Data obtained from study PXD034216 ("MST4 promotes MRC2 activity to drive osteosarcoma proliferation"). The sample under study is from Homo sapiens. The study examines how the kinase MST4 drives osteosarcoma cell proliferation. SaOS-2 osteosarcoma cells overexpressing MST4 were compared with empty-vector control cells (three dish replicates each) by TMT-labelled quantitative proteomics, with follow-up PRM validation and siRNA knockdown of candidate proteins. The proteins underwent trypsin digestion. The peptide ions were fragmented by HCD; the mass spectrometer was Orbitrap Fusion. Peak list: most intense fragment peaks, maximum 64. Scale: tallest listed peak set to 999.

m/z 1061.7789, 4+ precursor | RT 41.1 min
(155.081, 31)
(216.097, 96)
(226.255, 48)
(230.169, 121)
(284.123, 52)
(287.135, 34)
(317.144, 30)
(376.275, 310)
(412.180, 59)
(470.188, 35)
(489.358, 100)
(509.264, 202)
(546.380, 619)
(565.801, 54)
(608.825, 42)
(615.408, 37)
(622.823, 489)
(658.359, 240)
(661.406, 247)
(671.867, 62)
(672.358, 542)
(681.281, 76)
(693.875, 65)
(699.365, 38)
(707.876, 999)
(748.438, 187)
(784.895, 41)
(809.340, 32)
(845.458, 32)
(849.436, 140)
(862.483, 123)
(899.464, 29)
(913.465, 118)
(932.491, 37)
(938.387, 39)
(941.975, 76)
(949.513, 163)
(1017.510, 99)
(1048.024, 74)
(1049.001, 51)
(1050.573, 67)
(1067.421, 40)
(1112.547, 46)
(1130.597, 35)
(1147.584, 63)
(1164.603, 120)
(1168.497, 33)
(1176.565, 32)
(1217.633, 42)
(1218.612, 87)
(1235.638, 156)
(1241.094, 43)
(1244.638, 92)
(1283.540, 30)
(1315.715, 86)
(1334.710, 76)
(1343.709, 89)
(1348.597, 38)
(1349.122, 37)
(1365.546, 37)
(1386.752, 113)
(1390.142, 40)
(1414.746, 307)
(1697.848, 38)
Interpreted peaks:
376.275 → y1
489.358 → y2
546.380 → y3
661.406 → y4
748.438 → y5
862.483 → y6
949.513 → y7
1164.603 → y9
1235.638 → y10
1334.710 → y11
1017.510 → b8
509.264 → b8^2+
1130.597 → b9
565.801 → b9^2+
1244.638 → b10
622.823 → b10^2+
1343.709 → b11
672.358 → b11^2+
1414.746 → b12
707.876 → b12^2+
1697.848 → b15
849.436 → b15^2+
913.465 → b16^2+
941.975 → b17^2+
1176.565 → b21^2+
1241.094 → b22^2+
845.458 → y6-17
932.491 → y7-17
1147.584 → y9-17
1217.633 → y10-18
1218.612 → y10-17
699.365 → b12-17^2+
1390.142 → b25-18^2+
1315.715 → a11
1386.752 → a12
155.081 → internal PG
216.097 → internal TN
284.123 → internal PGE
287.135 → internal ANT
317.144 → internal TNT
412.180 → internal PGEQ
470.188 → internal PDQE
230.169 → intact tag
Candidates:
1) [TMT6plex]-STRPGSSDINVAPGEQGPDQEETNTLVANTSNSN[Deamidated]GLK[TMT6plex], probability 99%
Error: -0.4 ppm
Matched intensity: 85%
Precursor neutral mass: 4243.086 Da
Order taken from the database: S1-D8, P13-E15, P18-E21, T23-L26, N29-T30